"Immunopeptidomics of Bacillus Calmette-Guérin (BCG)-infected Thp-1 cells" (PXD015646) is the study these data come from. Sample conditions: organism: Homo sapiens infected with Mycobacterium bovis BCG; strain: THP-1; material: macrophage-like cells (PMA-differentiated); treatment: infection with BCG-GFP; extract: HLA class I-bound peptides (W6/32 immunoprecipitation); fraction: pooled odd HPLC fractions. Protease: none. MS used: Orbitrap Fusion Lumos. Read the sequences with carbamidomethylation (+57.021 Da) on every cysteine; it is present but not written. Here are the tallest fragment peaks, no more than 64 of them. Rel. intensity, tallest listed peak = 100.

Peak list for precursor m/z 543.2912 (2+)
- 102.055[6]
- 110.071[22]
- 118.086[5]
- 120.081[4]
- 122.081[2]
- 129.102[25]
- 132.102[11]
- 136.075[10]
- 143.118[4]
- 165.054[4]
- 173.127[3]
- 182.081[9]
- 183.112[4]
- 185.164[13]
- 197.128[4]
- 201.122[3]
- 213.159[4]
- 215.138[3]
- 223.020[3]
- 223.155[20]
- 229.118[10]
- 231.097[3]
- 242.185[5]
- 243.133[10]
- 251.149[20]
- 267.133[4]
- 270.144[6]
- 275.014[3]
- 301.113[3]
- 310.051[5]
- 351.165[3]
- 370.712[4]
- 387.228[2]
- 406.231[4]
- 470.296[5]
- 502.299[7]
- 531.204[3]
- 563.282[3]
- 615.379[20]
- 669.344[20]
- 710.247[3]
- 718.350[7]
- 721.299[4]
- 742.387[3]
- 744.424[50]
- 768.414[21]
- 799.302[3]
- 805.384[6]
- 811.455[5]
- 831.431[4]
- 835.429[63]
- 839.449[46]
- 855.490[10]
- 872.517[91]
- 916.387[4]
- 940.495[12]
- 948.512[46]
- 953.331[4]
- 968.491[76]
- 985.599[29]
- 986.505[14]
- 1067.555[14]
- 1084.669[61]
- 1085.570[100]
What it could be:
- HLFRDVAEV (0.99)
Modifications: none
Chemical formula: C49H76N14O14
Calculated mass: 1084.5665 Da
Backbone bonds with an ion: 6 of 8
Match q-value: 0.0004
Protein match: Adenine DNA glycosylase (MUTYH, Q9UIF7)
Position in protein: 82-90
Interpreted peaks: 118.086 = y1+, 835.429 = y7+, 948.512 = y8+, 251.149 = b2+, 669.344 = b5+, 768.414 = b6+, 839.449 = b7+, 968.491 = b8+, 229.118 = y2-H2O+, 223.155 = a2+, 811.455 = a7+, 940.495 = a8+, 1085.570 = precursor+, 102.055 = imm(E), 110.071 = imm(H), 120.081 = imm(F)
Likely also present: VLKEIVERV [z=2] - 213.159 = b2+, 470.296 = b4+, 502.299 = y4+, 615.379 = y5+, 744.424 = y6+, 872.517 = y7+, 985.599 = y8+